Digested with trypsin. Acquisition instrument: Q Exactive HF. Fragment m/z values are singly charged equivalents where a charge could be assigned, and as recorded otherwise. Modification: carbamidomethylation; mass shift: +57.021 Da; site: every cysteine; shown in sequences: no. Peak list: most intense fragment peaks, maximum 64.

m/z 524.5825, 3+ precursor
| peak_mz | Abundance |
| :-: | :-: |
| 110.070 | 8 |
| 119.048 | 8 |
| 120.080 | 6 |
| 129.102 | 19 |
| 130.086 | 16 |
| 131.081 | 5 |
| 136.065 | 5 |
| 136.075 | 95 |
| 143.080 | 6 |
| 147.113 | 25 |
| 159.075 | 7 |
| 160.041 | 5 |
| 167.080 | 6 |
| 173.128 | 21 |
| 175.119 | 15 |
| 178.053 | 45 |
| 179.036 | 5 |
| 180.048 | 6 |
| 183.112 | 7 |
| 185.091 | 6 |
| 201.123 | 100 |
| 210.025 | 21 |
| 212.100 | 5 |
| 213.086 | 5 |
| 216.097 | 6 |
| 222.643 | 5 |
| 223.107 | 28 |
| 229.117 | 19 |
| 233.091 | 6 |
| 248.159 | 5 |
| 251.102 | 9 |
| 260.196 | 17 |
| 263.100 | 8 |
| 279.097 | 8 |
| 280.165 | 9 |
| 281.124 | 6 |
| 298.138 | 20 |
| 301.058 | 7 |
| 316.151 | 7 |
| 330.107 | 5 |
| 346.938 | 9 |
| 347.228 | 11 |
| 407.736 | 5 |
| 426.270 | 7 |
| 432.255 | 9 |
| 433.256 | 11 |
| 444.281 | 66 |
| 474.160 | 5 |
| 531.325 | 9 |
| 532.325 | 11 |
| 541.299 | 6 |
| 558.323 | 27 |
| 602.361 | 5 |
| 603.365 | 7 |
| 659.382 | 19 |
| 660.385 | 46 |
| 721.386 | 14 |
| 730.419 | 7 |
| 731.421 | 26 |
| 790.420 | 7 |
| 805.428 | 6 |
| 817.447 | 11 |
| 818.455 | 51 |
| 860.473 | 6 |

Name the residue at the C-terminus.
Lysine, written K.

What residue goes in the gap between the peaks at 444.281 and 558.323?
Delta = 114.042; match: asparagine (N) (residue mass 114.043).

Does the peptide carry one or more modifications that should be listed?
Negative.

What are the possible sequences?
ISYDGSNNYNPSLK
Chance of being right: 0.99

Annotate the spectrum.
129.102 is y1-H2O, 130.086 is y1-NH3, 136.075 is Y immonium, 147.113 is y1, 167.080 is PS-H2O internal, 173.128 is a2, 183.112 is b2-H2O, 185.091 is PS internal, 201.123 is b2, 212.100 is NP internal, 222.643 is y4^2, 223.107 is SY-CO internal, 233.091 is SY-H2O internal, 251.102 is SY internal, 260.196 is y2, 279.097 is YD internal, 347.228 is y3, 426.270 is y4-H2O, 444.281 is y4, 541.299 is y5-NH3, 558.323 is y5, 721.386 is y6

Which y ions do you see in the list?
y1, y2, y3, y4, y5 and y6.

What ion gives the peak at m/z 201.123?
The ion b2 gives the peak at m/z 201.123; it corresponds to the first 2 residues (IS), charge 1+.